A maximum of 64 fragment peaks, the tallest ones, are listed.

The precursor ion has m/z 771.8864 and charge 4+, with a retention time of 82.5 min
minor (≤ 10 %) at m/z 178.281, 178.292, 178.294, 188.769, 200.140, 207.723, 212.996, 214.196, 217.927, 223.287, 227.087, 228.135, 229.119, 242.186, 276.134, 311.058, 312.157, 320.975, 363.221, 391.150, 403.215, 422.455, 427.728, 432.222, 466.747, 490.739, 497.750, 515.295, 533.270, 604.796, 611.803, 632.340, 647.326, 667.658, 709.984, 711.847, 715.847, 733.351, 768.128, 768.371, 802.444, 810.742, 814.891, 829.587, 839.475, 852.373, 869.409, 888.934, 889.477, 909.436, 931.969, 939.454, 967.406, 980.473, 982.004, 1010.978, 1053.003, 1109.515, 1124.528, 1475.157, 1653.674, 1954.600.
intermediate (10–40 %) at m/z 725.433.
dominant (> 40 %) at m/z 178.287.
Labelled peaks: {"432.222": "y4", "490.739": "b9^2", "533.270": "y5", "604.796": "b11^2", "632.340": "y6", "711.847": "b13^2", "802.444": "y8", "889.477": "y9", "909.436": "b8", "980.473": "b9", "1109.515": "b10"}
First choice: HEIISEAEAEVAE[Methyl]IQEQFQSGLVTAGER
Match probability: 0.15
Also possible: HEIISEAEAE[Methyl]VAEIQEQFQSGLVTAGER (confidence 0.10)
The doubt is over which residue is modified.
Neutral mass: 3083.516 Da

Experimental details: The sample under study is from Escherichia coli. Digest: trypsin. Peptides were fragmented with HCD and the spectra were recorded on Orbitrap Fusion Lumos.